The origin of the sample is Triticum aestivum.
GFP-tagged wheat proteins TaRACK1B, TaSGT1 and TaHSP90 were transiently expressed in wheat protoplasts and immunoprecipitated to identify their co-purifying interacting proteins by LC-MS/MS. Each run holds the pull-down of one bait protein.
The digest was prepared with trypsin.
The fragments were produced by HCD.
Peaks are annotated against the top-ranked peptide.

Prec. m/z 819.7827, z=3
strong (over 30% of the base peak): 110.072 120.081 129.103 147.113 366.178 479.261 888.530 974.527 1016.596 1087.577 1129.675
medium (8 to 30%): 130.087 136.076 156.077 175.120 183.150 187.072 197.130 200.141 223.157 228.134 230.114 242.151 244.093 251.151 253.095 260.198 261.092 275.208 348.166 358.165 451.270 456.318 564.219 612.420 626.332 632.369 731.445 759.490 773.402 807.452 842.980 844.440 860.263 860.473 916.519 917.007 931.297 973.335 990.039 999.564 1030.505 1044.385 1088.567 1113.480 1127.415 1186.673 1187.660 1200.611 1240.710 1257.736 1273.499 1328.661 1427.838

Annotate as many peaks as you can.
147.113	y(1) +K
260.198	y(2) +I
456.318	y(4) +PV
612.420	y(5) +R
759.490	y(6) +F
888.530	y(7) +E
1016.596	y(8) +Q
1129.675	y(9) +I
1257.736	y(10) +Q
1427.838	y(12) +GL
807.452	y(14)²⁺ +GE
842.980	y(15)²⁺ +A
916.519	y(16)²⁺ +F
990.039	y(17)²⁺ +F
366.178	b(3) +LDH
479.261	b(4) +L
626.332	b(5) +F
773.402	b(6) +F
844.440	b(7) +A
1030.505	b(9) +GE
1200.611	b(11) +GL
1328.661	b(12) +Q
129.103	y(1)-H2O
130.087	y(1)-NH3
999.564	y(8)-NH3
1240.710	y(10)-NH3
348.166	b(3)-H2O
451.270	a(4)
187.072	int(GE)
197.130	int(PV)
223.157	int(HL-CO)
242.151	int(LQ)
244.093	int(GEG)
251.151	int(HL)
253.095	int(DH)
110.072	immonium H
120.081	immonium F

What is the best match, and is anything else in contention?
LDHLFFAGEGLQIQEFRPVIK 99%